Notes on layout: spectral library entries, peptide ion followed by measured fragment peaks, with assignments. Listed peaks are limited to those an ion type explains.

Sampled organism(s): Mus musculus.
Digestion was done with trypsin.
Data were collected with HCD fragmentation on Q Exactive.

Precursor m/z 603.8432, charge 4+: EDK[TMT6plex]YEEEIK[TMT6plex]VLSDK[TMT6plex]
102.056 = 0.14 "a1"
136.076 = 0.58 "Imm-Y"
227.066 = 0.07 "b2-H2O"
230.170 = 1.00 "tag ion"
376.276 = 0.39 "y1"
473.292 = 0.05 "y2-H2O"
491.304 = 0.07 "y2"
574.377 = 0.09 "y6^2"
578.336 = 0.24 "y3"
584.325 = 0.21 "b3-H2O"
600.392 = 0.06 "int EIK[TMT6plex]"
630.921 = 0.04 "y7^2"
691.419 = 0.10 "y4"
695.439 = 0.05 "y8^2"
729.434 = 0.04 "int EEIK[TMT6plex]"
747.387 = 0.07 "b4-H2O"
759.961 = 0.05 "y9^2"
765.396 = 0.05 "b4"
790.489 = 0.04 "y5"
894.437 = 0.03 "b5"
Reliability: 99%

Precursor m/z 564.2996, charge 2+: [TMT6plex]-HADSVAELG
102.056 = 0.28 "Imm-E"
110.072 = 0.04 "Imm-H"
159.113 = 0.06 "int SV-CO"
171.113 = 0.04 "y2-H2O"
173.092 = 0.08 "int AE-CO"
187.108 = 0.03 "int SV"
189.124 = 0.49 "y2"
201.087 = 0.41 "int AE"
215.139 = 0.11 "int EL-CO"
225.124 = 0.20 "int EL-H2O"
230.170 = 0.33 "tag ion"
243.134 = 0.06 "int EL"
300.155 = 0.04 "y3-H2O"
311.661 = 0.79 "b4-H2O^2"
314.171 = 0.06 "int AEL"
320.666 = 1.00 "b4^2"
339.234 = 0.09 "a1"
361.195 = 0.54 "b5-H2O^2"
367.229 = 0.37 "b1"
370.200 = 0.28 "b5^2"
396.714 = 0.03 "b6-H2O^2"
405.719 = 0.15 "b6^2"
410.271 = 0.03 "a2"
438.267 = 0.17 "b2"
553.294 = 0.68 "b3"
612.332 = 0.05 "a4"
622.315 = 0.59 "b4-H2O"
640.325 = 0.88 "b4"
711.399 = 0.20 "a5"
721.383 = 0.17 "b5-H2O"
739.394 = 0.39 "b5"
782.436 = 0.03 "a6"
810.431 = 0.37 "b6"
911.479 = 0.06 "a7"
939.474 = 0.18 "b7"
Reliability: 99%